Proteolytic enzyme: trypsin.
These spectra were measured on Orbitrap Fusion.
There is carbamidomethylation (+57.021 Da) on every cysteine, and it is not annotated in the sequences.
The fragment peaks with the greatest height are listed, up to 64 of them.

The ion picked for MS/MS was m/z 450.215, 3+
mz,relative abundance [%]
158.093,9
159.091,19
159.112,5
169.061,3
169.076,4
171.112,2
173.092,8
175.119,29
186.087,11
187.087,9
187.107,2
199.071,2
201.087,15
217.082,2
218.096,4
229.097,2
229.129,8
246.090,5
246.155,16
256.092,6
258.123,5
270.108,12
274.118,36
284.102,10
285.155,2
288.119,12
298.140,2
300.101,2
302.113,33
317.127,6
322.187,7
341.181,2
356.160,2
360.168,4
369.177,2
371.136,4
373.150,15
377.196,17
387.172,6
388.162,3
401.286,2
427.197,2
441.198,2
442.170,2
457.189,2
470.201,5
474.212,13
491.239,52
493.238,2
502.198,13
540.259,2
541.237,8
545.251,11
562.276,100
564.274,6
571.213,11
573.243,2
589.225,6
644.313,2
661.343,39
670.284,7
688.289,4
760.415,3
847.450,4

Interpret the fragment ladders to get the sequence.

The precursor ion (m/z 450.215, charge 3+) has a neutral mass of 1347.623 Da.

y ions in order from the C-terminus, measured from water plus a proton (19.018):
y1 175.119: +156.101 = R
y2 246.155: +71.036 = A
y3 377.196: +131.041 = M
y4 491.239: +114.043 = N
y5 562.276: +71.037 = A
y6 661.343: +99.067 = V
y7 760.415: +99.072 = V
y8 847.450: +87.035 = S
From the last y ion up to MH+: 501.18 = residues left unassigned

The b ions, taken from the N-terminus, build up from a proton (1.007):
b2 302.113: +301.106 = a gap that could be D + W
b3 373.150: +71.037 = A
b4 502.198: +129.048 = E
b5 589.225: +87.027 = S
b6 688.289: +99.064 = V

Partial sequence: <gap 301.106>AESVVANMAR.

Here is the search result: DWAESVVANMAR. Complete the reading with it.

DW weighs 301.106, for the gap of 301.106.
Whole peptide: calculated 1347.624 Da, measured 1347.623.

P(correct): 0.99
Matched peaks: y1 (175.119) | y2 (246.155) | y3 (377.196) | y4 (491.239) | y5 (562.276) | y6 (661.343) | y7 (760.415) | y8 (847.450) | b2 (302.113) | b3 (373.150) | b4 (502.198) | b5 (589.225) | b6 (688.289) | y1-NH3 (158.093) | y2-NH3 (229.129) | y3-NH3 (360.168) | y4-NH3 (474.212) | y5-NH3 (545.251) | y6-NH3 (644.313) | b2-H2O (284.102) | b5-H2O (571.213) | b6-H2O (670.284) | a2 (274.118) | int(SV-CO) (159.112) | int(VA) (171.112) | int(AE-CO) (173.092) | int(AN) (186.087) | int(SV) (187.107) | int(ES-H2O) (199.071) | int(AE) (201.087) | int(ES) (217.082) | int(NM-CO) (218.096) | int(NM) (246.090) | int(WA) (258.123) | int(AES-H2O) (270.108) | int(VAN) (285.155) | int(AES) (288.119) | int(ANM) (317.127) | int(ANMA) (388.162) | imm(W) (159.091)